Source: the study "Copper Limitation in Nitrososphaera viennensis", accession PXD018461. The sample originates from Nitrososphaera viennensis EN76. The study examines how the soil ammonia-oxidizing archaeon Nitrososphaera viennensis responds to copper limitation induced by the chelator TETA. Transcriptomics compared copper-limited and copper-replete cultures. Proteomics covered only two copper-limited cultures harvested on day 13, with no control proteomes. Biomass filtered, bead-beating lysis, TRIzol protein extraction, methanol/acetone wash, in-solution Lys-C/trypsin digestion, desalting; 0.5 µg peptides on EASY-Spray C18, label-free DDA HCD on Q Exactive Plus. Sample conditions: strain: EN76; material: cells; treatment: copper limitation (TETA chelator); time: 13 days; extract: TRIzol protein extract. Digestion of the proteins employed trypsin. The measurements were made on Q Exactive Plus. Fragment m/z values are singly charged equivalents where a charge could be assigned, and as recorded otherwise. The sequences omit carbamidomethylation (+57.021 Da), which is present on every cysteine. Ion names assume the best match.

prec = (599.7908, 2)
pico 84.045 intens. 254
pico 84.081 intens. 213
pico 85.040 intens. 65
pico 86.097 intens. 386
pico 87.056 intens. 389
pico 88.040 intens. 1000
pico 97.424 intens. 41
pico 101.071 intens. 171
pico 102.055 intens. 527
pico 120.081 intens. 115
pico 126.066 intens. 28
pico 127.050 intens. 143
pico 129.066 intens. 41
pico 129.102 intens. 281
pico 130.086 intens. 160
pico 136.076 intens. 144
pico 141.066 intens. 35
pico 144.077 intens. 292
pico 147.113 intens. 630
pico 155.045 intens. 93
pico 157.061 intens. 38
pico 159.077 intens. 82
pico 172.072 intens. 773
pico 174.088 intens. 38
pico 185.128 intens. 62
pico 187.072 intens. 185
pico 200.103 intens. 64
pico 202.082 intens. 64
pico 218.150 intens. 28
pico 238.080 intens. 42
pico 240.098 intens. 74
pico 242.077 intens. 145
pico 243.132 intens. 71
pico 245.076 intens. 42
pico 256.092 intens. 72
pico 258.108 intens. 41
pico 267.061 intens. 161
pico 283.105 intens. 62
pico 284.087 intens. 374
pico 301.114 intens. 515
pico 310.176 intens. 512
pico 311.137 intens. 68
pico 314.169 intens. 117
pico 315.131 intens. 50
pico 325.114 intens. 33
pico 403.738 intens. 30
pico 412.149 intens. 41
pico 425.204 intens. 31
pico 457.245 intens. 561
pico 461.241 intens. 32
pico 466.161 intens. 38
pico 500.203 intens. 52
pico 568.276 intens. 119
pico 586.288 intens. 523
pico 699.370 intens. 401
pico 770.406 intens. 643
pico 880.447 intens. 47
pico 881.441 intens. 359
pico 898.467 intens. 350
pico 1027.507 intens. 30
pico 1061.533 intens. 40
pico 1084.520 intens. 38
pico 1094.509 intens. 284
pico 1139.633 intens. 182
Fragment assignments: y1 +K (147.113), y2 +Y (310.176), y3 +F (457.245), y4 +E (586.288), y5 +I (699.370), y6 +A (770.406), y7 +Q (898.467), y8 +E (1027.507), b2 +NG (172.072), b3 +E (301.114), y1-18 (129.102), y1-17 (130.086), y4-18 (568.276), y7-17 (881.441), b2-17 (155.045), b3-18 (283.105), b3-17 (284.087), b4-17 (412.149), a1 (87.056), a2 (144.077), int. GE-28 (159.077), int. AI (185.128), int. GE (187.072), int. QA (200.103), int. EQ-18 (240.098), int. IE (243.132), int. EQ (258.108), int. FY (311.137), int. AIE (314.169), int. GEQ (315.131), int. AIEF (461.241), immonium E-18 (84.045), immonium K-17 (84.081), immonium L/I (86.097), immonium Q (101.071), immonium E (102.055), immonium F (120.081), immonium Y (136.076)
Peptide call: NGEQAIEFYK
Probability: 0.99
Close rivals: none close
Modifications: none
Formula: C54H79N13O18
Monoisotopic mass: 1197.5666 Da
Error: +0.4 ppm
Cleavages seen: 8 of 9
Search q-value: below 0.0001